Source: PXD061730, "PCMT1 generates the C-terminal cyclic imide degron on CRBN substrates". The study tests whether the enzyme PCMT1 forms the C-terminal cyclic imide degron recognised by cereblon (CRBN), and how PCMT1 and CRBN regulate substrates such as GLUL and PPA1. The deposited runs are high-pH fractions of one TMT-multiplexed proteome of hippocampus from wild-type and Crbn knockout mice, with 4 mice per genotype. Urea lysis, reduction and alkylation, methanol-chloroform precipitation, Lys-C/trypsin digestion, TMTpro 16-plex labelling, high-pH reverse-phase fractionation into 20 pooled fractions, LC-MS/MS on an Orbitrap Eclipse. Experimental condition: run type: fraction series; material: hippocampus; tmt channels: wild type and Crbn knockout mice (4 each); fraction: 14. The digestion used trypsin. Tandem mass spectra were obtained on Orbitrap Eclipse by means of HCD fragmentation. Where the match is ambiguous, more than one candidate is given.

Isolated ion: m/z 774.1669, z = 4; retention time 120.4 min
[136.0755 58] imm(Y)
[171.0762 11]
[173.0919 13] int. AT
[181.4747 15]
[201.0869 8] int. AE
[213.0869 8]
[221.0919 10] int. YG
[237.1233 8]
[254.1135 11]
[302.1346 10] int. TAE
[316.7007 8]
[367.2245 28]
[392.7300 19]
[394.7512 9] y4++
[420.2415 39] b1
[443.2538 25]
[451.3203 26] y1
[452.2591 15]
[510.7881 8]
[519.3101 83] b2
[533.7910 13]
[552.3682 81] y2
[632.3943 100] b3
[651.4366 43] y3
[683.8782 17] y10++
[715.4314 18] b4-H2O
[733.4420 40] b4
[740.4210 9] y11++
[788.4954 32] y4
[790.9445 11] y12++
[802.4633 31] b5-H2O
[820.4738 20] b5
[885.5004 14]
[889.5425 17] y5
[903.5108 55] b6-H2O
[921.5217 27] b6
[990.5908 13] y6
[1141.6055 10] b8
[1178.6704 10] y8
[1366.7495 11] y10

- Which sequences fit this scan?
  [TMTpro]-DVLTSTYGATAETLSTSTTTHVTK[TMTpro], probability 99%

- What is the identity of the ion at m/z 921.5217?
  m/z 921.5217: b6, the first 6 residues (DVLTST), charge 1+.

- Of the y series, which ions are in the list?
  y1, y2, y3, y4, y5, y6, y8, y10, y11 and y12.

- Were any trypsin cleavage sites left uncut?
  Count: 0.